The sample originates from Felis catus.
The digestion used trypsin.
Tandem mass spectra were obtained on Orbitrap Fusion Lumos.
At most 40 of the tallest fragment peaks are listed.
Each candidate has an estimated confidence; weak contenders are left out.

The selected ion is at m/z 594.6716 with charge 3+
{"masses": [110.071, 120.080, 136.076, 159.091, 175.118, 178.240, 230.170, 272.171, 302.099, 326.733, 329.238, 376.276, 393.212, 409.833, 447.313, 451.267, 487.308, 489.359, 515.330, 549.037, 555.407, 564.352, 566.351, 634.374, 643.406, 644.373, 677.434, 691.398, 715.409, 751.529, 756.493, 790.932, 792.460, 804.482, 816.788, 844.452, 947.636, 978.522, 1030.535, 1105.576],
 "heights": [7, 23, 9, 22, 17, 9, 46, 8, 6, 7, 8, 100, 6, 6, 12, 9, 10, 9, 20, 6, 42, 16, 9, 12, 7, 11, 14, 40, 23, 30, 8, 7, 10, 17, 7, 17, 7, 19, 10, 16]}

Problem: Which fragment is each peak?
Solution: 120.080 (imm F), 136.076 (imm Y), 175.118 (y1), 230.170 (intact tag), 302.099 (GED internal), 451.267 (y3), 487.308 (b3), 564.352 (y4), 634.374 (b4), 677.434 (y5), 691.398 (b5), 792.460 (y6), 804.482 (b6), 978.522 (y8), 1105.576 (b9)

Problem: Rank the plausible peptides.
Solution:
#1 [+229.1629]-IGSFGLGEDLLYLR | 99%

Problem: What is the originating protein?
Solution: acetyl-CoA carboxylase (ACACB, A0ABI8AE72), residues 1797 to 1810.

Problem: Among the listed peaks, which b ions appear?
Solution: b3, b4, b5, b6 and b9.

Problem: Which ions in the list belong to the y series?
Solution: y1, y3, y4, y5, y6 and y8.

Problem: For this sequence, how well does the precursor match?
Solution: The error is +0.2 ppm relative to the theoretical m/z of 594.6715.